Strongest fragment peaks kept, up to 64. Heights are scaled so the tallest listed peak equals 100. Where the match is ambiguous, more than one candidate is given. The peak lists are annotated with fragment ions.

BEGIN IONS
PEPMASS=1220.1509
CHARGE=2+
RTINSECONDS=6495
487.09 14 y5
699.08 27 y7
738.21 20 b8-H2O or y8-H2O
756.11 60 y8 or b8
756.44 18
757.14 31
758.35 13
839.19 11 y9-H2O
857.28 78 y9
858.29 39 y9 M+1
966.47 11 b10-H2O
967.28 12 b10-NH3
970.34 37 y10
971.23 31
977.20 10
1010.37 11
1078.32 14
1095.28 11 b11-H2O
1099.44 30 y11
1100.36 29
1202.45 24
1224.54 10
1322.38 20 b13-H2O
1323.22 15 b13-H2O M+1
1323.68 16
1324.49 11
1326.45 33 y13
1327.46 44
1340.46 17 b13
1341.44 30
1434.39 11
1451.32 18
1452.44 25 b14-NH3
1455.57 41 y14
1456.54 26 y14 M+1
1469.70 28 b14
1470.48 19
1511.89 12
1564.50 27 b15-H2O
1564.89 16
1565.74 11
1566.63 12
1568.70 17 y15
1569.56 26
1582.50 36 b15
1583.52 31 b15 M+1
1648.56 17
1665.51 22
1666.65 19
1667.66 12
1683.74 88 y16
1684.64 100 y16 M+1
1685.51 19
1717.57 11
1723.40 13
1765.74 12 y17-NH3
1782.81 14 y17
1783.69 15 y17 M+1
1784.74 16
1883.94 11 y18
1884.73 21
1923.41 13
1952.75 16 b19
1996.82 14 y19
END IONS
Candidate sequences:
- GSNAILTVDLENLEITGPDGGLIK (confidence 98%)
PTMs: none
Precursor mass error: -1.3 ppm
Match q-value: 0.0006
Measured neutral mass: 2438.287 Da

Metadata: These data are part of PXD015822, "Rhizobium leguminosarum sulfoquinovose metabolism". organism=Rhizobium cf. leguminosarum. Sample conditions: material: whole cell lysate; treatment: sulfoquinovose. enzyme=trypsin. Fragmentation: CID; instrument: LTQ Orbitrap Elite. MS2 resolution: low (0.5 m/z tolerance).